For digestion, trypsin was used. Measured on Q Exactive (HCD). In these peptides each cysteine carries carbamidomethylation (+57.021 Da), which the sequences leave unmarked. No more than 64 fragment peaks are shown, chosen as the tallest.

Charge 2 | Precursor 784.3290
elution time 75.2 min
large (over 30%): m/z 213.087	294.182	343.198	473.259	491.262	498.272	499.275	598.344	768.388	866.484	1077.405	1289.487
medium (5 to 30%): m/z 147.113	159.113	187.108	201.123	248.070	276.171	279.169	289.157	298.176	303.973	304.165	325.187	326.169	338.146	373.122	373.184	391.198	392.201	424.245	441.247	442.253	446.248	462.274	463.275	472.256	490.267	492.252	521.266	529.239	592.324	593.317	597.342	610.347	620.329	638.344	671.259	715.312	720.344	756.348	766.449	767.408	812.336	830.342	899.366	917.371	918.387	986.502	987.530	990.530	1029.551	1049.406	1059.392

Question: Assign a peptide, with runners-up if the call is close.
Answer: {"ERQDWDSCPDIF": 0.99}

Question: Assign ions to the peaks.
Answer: 279.169 is y2, 529.239 is b4, 715.312 is b5, 830.342 is b6, 917.371 is b7, 1077.405 is b8, 1289.487 is b10, 812.336 is b6-H2O, 899.366 is b7-H2O, 1059.392 is b8-H2O, 1049.406 is a8

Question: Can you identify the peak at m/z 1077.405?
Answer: The ion b8 accounts for m/z 1077.405: the first 8 residues (ERQDWDSC), charge 1+.

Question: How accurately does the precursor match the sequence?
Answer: That is an error of +1.6 ppm, since the calculated m/z is 784.3277.

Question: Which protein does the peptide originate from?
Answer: Oxysterol-binding protein (OSBP, E1BPW1), residues 797 to 808.